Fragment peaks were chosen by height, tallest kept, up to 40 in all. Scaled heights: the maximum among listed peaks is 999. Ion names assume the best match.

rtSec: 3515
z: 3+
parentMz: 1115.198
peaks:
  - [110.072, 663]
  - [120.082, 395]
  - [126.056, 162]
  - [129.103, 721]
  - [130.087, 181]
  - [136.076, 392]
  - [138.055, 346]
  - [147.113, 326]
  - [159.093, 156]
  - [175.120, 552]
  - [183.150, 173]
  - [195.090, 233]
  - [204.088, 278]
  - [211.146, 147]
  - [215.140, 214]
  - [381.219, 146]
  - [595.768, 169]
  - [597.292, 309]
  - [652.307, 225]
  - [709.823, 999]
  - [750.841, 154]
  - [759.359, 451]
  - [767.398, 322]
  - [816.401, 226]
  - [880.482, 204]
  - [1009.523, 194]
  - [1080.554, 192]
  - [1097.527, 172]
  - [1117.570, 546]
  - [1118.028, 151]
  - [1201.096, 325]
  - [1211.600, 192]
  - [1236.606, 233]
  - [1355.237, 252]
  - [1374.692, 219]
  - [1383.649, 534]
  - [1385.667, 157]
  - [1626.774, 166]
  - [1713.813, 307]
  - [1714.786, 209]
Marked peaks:
mz,ion
147.113,y1
381.219,y3
597.292,y5
767.398,y7
880.482,y8
1009.523,y9
1080.554,y10
1211.600,y11
1383.649,y13
1626.774,y16
1713.813,y17
595.768,b11(2+)
652.307,b12(2+)
709.823,b13(2+)
759.359,b14(2+)
129.103,y1-H2O
130.087,y1-NH3
1097.527,y22-NH3(2+)
750.841,b14-NH3(2+)
110.072,immonium H
120.082,immonium F
Suggested sequence: AEHHKEESNAGIDVISGSVGDMAELGISESFK
Estimated probability: 0.90
Close rivals: none in contention
Modifications: none; Monoisotopic mass: 3342.5674 Da; Backbone bonds with an ion: 15 of 31; Measured neutral mass: 3342.572 Da

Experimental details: Enzyme used for proteolysis: trypsin. Fragmentation = HCD.